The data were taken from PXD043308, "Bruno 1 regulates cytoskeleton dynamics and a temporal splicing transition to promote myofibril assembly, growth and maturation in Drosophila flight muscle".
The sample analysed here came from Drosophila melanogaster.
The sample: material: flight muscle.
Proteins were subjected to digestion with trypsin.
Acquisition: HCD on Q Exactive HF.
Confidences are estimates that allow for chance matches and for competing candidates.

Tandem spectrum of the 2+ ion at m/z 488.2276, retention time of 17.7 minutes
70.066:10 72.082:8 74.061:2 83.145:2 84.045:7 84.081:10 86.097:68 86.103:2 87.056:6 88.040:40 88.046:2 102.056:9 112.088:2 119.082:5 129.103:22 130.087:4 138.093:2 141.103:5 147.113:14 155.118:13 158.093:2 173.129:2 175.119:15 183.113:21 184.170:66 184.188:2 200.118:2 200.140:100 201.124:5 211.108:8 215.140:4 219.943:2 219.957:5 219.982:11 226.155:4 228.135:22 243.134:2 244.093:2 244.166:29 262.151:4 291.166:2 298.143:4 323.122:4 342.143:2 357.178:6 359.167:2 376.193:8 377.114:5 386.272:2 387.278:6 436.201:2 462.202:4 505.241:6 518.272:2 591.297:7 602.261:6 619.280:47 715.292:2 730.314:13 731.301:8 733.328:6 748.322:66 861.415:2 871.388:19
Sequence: NLENENSR (confidence 99%)
Mods: none
Calculated monoisotopic mass: 974.4417 Da
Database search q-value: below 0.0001
Protein's organism: Drosophila melanogaster
Measured neutral mass: 974.441 Da
Order not fixed by the main ion series: none
Peak assignments:
70.066 10 unknown
72.082 8 unknown
74.061 2 unknown
83.145 2 unknown
84.045 7 imm(E-H2O)
84.081 10 unknown
86.097 68 imm(L/I)
86.103 2 unknown
87.056 6 a1
88.040 40 unknown
88.046 2 unknown
102.056 9 imm(E)
112.088 2 imm(R-NH3)
119.082 5 unknown
129.103 22 unknown
130.087 4 unknown
138.093 2 unknown
141.103 5 unknown
147.113 14 unknown
155.118 13 unknown
158.093 2 y1-NH3
173.129 2 unknown
175.119 15 y1
183.113 21 unknown
184.170 66 unknown
184.188 2 unknown
200.118 2 unknown
200.140 100 a2
201.124 5 unknown
211.108 8 b2-NH3
215.140 4 int(LE-CO)
219.943 2 unknown
219.957 5 unknown
219.982 11 unknown
226.155 4 unknown
228.135 22 b2
243.134 2 int(LE)
244.093 2 int(EN)
244.166 29 unknown
262.151 4 y2
291.166 2 unknown
298.143 4 unknown
323.122 4 unknown
342.143 2 unknown
357.178 6 b3
359.167 2 y3-NH3
376.193 8 y3
377.114 5 unknown
386.272 2 unknown
387.278 6 unknown
436.201 2 unknown
462.202 4 unknown
505.241 6 y4
518.272 2 unknown
591.297 7 unknown
602.261 6 unknown
619.280 47 y5
715.292 2 unknown
730.314 13 y6-H2O
731.301 8 y6-NH3
733.328 6 unknown
748.322 66 y6
861.415 2 y7
871.388 19 unknown